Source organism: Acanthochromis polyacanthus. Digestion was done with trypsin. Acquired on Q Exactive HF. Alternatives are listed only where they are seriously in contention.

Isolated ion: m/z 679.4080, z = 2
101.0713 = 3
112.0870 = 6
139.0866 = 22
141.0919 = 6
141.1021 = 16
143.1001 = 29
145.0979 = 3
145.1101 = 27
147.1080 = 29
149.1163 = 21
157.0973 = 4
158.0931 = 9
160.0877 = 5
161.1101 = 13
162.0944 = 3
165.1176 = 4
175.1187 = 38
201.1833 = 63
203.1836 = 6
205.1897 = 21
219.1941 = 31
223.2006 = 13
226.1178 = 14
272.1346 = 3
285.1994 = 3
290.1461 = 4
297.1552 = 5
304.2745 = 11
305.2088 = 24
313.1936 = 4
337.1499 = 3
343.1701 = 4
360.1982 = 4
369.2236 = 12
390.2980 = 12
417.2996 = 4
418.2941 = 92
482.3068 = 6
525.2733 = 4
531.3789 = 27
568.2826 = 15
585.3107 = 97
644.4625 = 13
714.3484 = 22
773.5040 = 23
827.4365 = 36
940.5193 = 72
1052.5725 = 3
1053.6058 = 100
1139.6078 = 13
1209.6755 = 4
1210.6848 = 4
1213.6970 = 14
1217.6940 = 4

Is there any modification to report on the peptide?
Yes. Reportable: an iTRAQ 8-plex tag on the N-terminus.

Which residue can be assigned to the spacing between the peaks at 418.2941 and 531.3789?
They sit 113.0848 apart, and that matches leucine or isoleucine (L/I) (residue mass 113.0841).

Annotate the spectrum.
Q immonium (101.07) | R-NH3 immonium (112.09) | y1-NH3 (158.09) | y1 (175.12) | int. PQ (226.12) | y3-NH3 (272.13) | int. PQA (297.16) | y4-NH3 (343.17) | y4 (360.20) | a1 (390.30) | b1 (418.29) | b2 (531.38) | y6-NH3 (568.28) | y6 (585.31) | b3 (644.46) | y7 (714.35) | b4 (773.50) | y8 (827.44) | y9 (940.52)

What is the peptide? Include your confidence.
(itraq8)-LLLEPQAGGR
Certainty: confident

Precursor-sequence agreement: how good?
From the calculated m/z, 679.4089, an error of -1.3 ppm follows.

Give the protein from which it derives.
PurE domain-containing protein (A0A3Q1FVH4), residues 933 to 942.